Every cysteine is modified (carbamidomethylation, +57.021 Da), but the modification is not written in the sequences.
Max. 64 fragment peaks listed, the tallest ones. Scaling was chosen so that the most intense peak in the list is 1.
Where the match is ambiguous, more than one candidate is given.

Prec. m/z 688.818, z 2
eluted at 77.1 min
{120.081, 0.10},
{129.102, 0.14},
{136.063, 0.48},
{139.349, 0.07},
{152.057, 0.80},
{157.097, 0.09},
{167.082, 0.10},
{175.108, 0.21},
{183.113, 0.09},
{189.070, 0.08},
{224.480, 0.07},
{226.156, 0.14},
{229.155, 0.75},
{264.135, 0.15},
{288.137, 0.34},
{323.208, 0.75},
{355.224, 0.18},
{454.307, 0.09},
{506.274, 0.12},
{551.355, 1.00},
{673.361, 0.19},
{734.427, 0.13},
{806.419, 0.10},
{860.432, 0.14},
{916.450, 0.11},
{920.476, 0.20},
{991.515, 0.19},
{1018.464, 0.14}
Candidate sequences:
1) VGMADANS[Phospho]PPKPL: confident
PTMs: phosphorylation on S8 | Molecular formula: C56H94N15O21PS | Theoretical neutral mass: 1375.6207 Da | Protein match: DNA (cytosine-5)-methyltransferase 1 (DNMT1, P26358) | Residues: 120-132 | Observed mass: 1375.621 Da | Termini: one end was not made by the enzyme | Residues the ladder does not order: V1-G2, D5-S8, P10-K11, P12-L13
Fragment assignments:
a2: 129.102
b2: 157.097
internal-GM: 189.070
internal-PK: 226.156
y2: 229.155
b3: 288.137
internal-PPK: 323.208
y4: 454.307
y5: 551.355
y7-98: 734.427
y9-98: 920.476
y10-98: 991.515
y9: 1018.464

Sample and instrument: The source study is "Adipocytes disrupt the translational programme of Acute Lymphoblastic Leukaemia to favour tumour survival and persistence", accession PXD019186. organism=Homo sapiens. Experimental condition: strain: Nalm-6; material: leukaemia cells isolated from co-culture; health: acute lymphoblastic leukaemia; medium: RPMI 1640 with 10% FBS; extract: phosphopeptides (TiO2 enrichment). Digestion was done with trypsin. The mass spectrometer was Q Exactive.